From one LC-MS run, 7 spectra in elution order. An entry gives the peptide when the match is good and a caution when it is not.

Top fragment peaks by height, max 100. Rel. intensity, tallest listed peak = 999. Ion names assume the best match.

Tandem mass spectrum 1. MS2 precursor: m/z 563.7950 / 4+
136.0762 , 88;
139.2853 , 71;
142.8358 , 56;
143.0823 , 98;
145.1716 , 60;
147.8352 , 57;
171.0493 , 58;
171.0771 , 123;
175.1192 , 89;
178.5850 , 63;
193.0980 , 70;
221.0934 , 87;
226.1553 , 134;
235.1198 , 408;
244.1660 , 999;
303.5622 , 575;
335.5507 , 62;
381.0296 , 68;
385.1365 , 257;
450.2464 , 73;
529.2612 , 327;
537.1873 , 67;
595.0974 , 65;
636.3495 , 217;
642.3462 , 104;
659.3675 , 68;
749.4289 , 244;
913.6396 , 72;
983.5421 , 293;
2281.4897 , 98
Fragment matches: 175.1192 = y(1) +R, 450.2464 = y(3) +QF, 636.3495 = y(5) +SV, 749.4289 = y(6) +I, 983.5421 = y(8) +PH, 529.2612 = b(5), 642.3462 = b(6) +I, 385.1365 = internal-PGDD
Possible peptides: {"KDGLDIQLPGDDPHISVQFR with an M+2 precursor": 0.90}
PTMs: none
Calculated mass: 2249.1440 Da

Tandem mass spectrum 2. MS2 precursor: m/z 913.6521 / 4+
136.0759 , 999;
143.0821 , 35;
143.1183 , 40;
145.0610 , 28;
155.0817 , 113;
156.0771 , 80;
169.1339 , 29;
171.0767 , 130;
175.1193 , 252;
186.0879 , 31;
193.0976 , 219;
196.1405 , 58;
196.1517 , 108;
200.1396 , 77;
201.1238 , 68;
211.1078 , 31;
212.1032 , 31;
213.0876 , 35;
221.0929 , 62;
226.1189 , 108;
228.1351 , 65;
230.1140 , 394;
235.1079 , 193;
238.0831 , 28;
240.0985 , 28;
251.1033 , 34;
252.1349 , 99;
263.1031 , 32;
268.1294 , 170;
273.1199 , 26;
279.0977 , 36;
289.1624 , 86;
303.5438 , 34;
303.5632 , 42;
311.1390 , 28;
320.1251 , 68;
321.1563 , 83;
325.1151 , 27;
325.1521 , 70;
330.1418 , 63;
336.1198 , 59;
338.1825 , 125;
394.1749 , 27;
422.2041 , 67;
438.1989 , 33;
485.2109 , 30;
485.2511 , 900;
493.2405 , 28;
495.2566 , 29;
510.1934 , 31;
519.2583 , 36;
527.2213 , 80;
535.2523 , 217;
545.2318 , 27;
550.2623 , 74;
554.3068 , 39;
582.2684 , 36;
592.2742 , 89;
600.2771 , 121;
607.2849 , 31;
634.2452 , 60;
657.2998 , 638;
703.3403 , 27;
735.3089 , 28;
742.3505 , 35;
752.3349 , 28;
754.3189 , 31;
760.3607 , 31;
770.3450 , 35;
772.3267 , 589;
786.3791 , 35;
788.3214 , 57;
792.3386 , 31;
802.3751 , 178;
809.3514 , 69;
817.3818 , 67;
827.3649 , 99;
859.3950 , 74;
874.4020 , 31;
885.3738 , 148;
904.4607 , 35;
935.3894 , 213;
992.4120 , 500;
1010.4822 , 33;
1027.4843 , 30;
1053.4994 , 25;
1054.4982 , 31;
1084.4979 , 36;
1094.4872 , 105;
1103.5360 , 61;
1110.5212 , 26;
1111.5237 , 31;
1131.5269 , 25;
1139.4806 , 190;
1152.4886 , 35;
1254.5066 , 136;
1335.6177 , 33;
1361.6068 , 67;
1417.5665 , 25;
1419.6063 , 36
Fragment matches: 175.1193 = y(1) +R, 338.1825 = y(2) +Y, 485.2511 = y(3) +F, 600.2771 = y(4) +D, 657.2998 = y(5) +G, 772.3267 = y(6) +D, 935.3894 = y(7) +Y, 992.4120 = y(8) +G, 1139.4806 = y(9) +F, 1254.5066 = y(10) +D, 1417.5665 = y(11) +Y, 145.0610 = b(2) +GS, 273.1199 = b(3) +Q, 330.1418 = b(4) +G, 545.2318 = b(6) +SQ, 770.3450 = b(9) +GPA, 827.3649 = b(10) +G, 1094.4872 = b(13) +PP[+15.9949]G, 1361.6068 = b(16) +PP[+15.9949]G, 321.1563 = y(2)-NH3, 582.2684 = y(4)-H2O, 754.3189 = y(6)-H2O, 527.2213 = b(6)-H2O, 752.3349 = b(9)-H2O, 809.3514 = b(10)-H2O, 742.3505 = a(9), 143.0821 = internal-P[+15.9949]G-CO, 155.0817 = internal-GP, 171.0767 = internal-P[+15.9949]G, 186.0879 = internal-QG, 193.0976 = internal-GY-CO, 211.1078 = internal-PP[+15.9949], 221.0929 = internal-GY, 226.1189 = internal-GPA, 235.1079 = internal-DF-CO, 251.1033 = internal-YD-CO, 252.1349 = internal-GPP, 263.1031 = internal-DF, 268.1294 = internal-GPP[+15.9949], 279.0977 = internal-YD, 311.1390 = internal-FY, 320.1251 = internal-DFG, 325.1521 = internal-GPP[+15.9949]G, 336.1198 = internal-GYD, 422.2041 = internal-P[+15.9949]GPPG, 438.1989 = internal-P[+15.9949]GPP[+15.9949]G, 493.2405 = internal-PAGPP[+15.9949]G, 519.2583 = internal-PP[+15.9949]GPPG, 535.2523 = internal-PP[+15.9949]GPP[+15.9949]G, 136.0759 = immonium Y
Possible peptides: {"GSQGSQGPAGPP[+15.9949]GPP[+15.9949]GPP[+15.9949]GPPGPSGGGYDFGYDGDFYR": 0.30, "GSQGSQGPAGPP[+15.9949]GPP[+15.9949]GPPGPP[+15.9949]GPSGGGYDFGYDGDFYR": 0.30}
The peaks do not settle the modification site.

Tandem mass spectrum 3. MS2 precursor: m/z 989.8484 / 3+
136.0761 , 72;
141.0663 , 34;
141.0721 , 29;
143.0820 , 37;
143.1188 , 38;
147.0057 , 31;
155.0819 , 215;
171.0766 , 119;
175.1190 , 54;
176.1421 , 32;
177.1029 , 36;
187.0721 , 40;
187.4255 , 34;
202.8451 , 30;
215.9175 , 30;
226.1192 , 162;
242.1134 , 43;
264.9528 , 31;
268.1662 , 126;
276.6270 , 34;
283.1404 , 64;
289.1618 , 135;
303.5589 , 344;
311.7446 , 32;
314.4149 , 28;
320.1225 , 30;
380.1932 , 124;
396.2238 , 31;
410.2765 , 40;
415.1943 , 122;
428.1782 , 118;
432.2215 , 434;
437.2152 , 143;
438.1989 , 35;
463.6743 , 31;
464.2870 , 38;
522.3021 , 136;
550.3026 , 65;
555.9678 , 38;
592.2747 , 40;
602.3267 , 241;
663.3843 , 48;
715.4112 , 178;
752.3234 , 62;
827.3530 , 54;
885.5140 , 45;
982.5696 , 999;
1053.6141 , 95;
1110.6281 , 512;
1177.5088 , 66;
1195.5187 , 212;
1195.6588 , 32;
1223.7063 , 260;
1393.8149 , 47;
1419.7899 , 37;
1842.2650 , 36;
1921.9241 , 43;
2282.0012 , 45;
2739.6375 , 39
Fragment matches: 175.1190 = y(1) +R, 432.2215 = y(4) +P[+15.9949]GS, 602.3267 = y(6) +GL, 715.4112 = y(7) +L, 885.5140 = y(9) +GI, 982.5696 = y(10) +P, 1053.6141 = y(11) +A, 1110.6281 = y(12) +G, 1223.7063 = y(13) +L, 1393.8149 = y(15) +GL, 155.0819 = b(2) +GP, 242.1134 = b(3) +S, 428.1782 = b(5) +GE, 827.3530 = b(10), 1195.5187 = b(14), 415.1943 = y(4)-NH3, 752.3234 = b(9)-H2O, 1177.5088 = b(14)-H2O, 143.0820 = internal-P[+15.9949]G-CO, 171.0766 = internal-P[+15.9949]G, 187.0721 = internal-GE, 226.1192 = internal-PQ, 268.1662 = internal-PGI, 283.1404 = internal-GPQ, 380.1932 = internal-PGPQ, 396.2238 = internal-PQGL, 437.2152 = internal-PGPQG, 550.3026 = internal-PGPQGL
Possible peptides: {"GPSGEP[+15.9949]GTAGPP[+15.9949]GTPGPQGLLGAPGILGLP[+15.9949]GSR": 0.35}

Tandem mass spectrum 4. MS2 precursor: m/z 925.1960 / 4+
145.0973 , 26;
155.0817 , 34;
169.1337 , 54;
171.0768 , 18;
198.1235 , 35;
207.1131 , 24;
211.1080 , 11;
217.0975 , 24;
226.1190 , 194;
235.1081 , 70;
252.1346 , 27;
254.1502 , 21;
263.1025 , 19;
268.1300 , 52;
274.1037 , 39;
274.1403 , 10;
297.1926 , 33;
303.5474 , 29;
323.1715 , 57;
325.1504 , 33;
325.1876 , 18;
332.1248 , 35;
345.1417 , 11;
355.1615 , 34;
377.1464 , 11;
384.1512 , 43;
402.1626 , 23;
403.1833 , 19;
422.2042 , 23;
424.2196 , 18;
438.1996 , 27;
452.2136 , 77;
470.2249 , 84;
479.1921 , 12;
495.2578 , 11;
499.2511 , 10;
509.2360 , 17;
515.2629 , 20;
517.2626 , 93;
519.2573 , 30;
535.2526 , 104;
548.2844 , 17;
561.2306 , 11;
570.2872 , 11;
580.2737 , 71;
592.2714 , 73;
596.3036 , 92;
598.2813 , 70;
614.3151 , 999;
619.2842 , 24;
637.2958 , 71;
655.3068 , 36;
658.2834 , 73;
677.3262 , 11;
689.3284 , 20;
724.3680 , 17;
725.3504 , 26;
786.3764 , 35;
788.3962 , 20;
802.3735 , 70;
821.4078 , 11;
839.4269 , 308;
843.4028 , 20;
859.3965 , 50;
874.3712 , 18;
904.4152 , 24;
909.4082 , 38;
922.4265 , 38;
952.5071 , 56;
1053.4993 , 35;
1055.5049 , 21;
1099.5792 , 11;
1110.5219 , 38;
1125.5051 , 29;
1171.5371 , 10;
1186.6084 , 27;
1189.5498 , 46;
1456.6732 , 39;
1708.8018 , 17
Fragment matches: 517.2626 = y(4), 614.3151 = y(5) +P, 839.4269 = y(7) +PQ, 952.5071 = y(8) +L, 1099.5792 = y(9) +F, 1186.6084 = y(10) +S, 274.1037 = b(3) +TGD, 345.1417 = b(4) +A, 402.1626 = b(5) +G, 598.2813 = b(7) +PV, 655.3068 = b(8) +G, 922.4265 = b(11) +PP[+15.9949]G, 1189.5498 = b(14) +PP[+15.9949]G, 1456.6732 = b(17) +PP[+15.9949]G, 499.2511 = y(4)-H2O, 596.3036 = y(5)-H2O, 724.3680 = y(6)-H2O, 725.3504 = y(6)-NH3, 384.1512 = b(5)-H2O, 580.2737 = b(7)-H2O, 637.2958 = b(8)-H2O, 904.4152 = b(11)-H2O, 1171.5371 = b(14)-H2O, 570.2872 = a(7), 155.0817 = internal-GP, 171.0768 = internal-P[+15.9949]G, 198.1235 = internal-PQ-CO, 207.1131 = internal-FS-CO, 211.1080 = internal-PP[+15.9949], 217.0975 = internal-FS-H2O, 226.1190 = internal-PQ, 235.1081 = internal-FS, 252.1346 = internal-GPP, 254.1502 = internal-GPV, 263.1025 = internal-FD, 268.1300 = internal-GPP[+15.9949], 323.1715 = internal-PQP, 325.1504 = internal-GPP[+15.9949]G, 325.1876 = internal-AGPV, 377.1464 = internal-GGFD, 422.2042 = internal-P[+15.9949]GPPG, 438.1996 = internal-P[+15.9949]GPP[+15.9949]G, 495.2578 = internal-FSFL, 519.2573 = internal-PP[+15.9949]GPPG, 535.2526 = internal-PP[+15.9949]GPP[+15.9949]G, 561.2306 = internal-PSGGFD
Possible peptides: {"TGDAGPVGPP[+15.9949]GPP[+15.9949]GPP[+15.9949]GPPGPPSGGFDFSFLPQPP[+15.9949]QEK": 0.35}

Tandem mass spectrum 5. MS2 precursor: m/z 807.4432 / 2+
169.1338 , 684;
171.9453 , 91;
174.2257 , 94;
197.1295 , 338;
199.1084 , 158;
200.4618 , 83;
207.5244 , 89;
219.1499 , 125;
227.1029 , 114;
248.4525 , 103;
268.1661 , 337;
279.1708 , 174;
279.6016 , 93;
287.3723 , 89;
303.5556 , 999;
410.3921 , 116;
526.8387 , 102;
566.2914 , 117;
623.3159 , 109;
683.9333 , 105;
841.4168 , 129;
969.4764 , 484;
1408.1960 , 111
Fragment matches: 279.1708 = y(2) +FL, 566.2914 = b(5), 623.3159 = b(6) +G, 841.4168 = b(8) +FA, 969.4764 = b(9) +Q, 268.1661 = internal-PVA
Possible peptides: {"HVSLEGFAQPVAVFL": 0.90}
PTMs: none
Calculated mass: 1612.8613 Da
Error: +6.5 ppm

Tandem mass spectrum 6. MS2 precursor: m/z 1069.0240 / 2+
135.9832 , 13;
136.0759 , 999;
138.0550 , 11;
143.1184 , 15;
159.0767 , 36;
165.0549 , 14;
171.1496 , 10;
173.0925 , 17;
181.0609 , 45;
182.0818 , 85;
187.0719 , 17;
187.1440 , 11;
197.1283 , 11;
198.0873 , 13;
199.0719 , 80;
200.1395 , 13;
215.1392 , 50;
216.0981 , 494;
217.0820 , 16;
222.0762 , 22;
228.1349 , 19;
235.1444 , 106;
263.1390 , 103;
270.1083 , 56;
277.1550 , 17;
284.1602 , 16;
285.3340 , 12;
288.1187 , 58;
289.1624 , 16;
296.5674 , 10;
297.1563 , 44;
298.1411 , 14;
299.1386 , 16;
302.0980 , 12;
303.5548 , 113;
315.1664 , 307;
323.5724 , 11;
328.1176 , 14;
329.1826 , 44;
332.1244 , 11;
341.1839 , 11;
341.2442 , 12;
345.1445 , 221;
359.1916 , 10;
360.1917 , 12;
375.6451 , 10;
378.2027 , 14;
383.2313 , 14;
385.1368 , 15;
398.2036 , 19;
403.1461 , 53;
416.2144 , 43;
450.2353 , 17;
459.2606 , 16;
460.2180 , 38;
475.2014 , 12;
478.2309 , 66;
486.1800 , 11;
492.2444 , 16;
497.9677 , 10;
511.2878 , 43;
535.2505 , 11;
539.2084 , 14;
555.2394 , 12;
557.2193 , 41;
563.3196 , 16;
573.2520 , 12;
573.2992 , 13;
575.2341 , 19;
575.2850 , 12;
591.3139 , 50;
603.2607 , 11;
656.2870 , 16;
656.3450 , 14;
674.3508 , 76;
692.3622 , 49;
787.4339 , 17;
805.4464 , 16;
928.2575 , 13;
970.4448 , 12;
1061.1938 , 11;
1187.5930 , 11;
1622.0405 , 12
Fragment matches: 182.0818 = y(1) +Y, 345.1445 = y(2) +Y, 216.0981 = b(2) +SQ, 315.1664 = b(3) +V, 478.2309 = b(4) +Y, 591.3139 = b(5) +L, 692.3622 = b(6) +T, 805.4464 = b(7) +L, 198.0873 = b(2)-H2O, 199.0719 = b(2)-NH3, 297.1563 = b(3)-H2O, 298.1411 = b(3)-NH3, 460.2180 = b(4)-H2O, 573.2992 = b(5)-H2O, 674.3508 = b(6)-H2O, 787.4339 = b(7)-H2O, 450.2353 = a(4), 563.3196 = a(5), 159.0767 = internal-TG, 173.0925 = internal-TA, 187.0719 = internal-GE, 187.1440 = internal-LT-CO, 197.1283 = internal-LT-H2O, 200.1395 = internal-QV-CO, 215.1392 = internal-LT, 217.0820 = internal-DT, 228.1349 = internal-QV, 235.1444 = internal-VY-CO, 263.1390 = internal-VY, 270.1083 = internal-TGE-H2O, 277.1550 = internal-YL, 288.1187 = internal-TGE, 302.0980 = internal-GED, 329.1826 = internal-TLN, 359.1916 = internal-SLTG, 360.1917 = internal-YLT-H2O, 378.2027 = internal-YLT, 403.1461 = internal-TGED, 416.2144 = internal-TLNS, 136.0759 = immonium Y
Possible peptides: {"SQVYLTLNSLTGEDTAVYY": 0.90}
PTMs: none
Calculated mass: 2136.0263 Da
Error: +3.4 ppm

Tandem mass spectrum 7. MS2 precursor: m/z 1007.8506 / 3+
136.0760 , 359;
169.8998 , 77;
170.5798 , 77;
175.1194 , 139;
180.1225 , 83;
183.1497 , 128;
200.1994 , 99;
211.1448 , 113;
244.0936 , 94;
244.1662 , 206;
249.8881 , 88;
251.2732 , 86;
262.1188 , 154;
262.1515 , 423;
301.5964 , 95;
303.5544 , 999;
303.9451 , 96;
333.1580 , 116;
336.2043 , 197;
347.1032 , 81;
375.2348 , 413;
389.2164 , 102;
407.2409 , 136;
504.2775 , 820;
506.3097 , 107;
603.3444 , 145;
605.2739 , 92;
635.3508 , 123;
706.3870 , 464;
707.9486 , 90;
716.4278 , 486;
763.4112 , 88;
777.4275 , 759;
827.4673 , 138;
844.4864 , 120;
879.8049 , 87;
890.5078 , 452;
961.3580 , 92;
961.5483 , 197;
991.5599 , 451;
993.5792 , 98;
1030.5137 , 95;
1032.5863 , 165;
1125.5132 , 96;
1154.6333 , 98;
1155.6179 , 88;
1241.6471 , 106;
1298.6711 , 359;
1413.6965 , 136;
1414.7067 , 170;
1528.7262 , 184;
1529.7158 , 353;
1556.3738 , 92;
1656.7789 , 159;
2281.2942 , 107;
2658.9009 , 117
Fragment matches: 175.1194 = y(1) +R, 262.1515 = y(2) +S, 375.2348 = y(3) +I, 504.2775 = y(4) +E, 603.3444 = y(5) +V, 716.4278 = y(6) +L, 844.4864 = y(7) +Q, 991.5599 = y(8) +F, 1154.6333 = y(9) +Y, 1241.6471 = y(10) +S, 1298.6711 = y(11) +G, 1413.6965 = y(12) +N[+0.9840], 336.2043 = b(3) +VVH, 407.2409 = b(4) +A, 506.3097 = b(5) +V, 635.3508 = b(6) +E, 706.3870 = b(7) +A, 777.4275 = b(8) +A, 389.2164 = b(8)²⁺, 890.5078 = b(9) +L, 961.5483 = b(10) +A, 1032.5863 = b(11) +A, 827.4673 = y(7)-NH3, 1414.7067 = b(27)-NH3²⁺, 262.1188 = internal-FN, 333.1580 = internal-AFN, 136.0760 = immonium Y
Possible peptides: {"VVHAVEAALAAFNAQNN[+0.9840]GSYFQLVEISR with an M+2 precursor": 0.90}
PTMs: deamidation on N17
Calculated mass: 3018.5199 Da

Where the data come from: Species sampled: Equus caballus. Cleavage enzyme: trypsin. Data acquired on Q Exactive HF.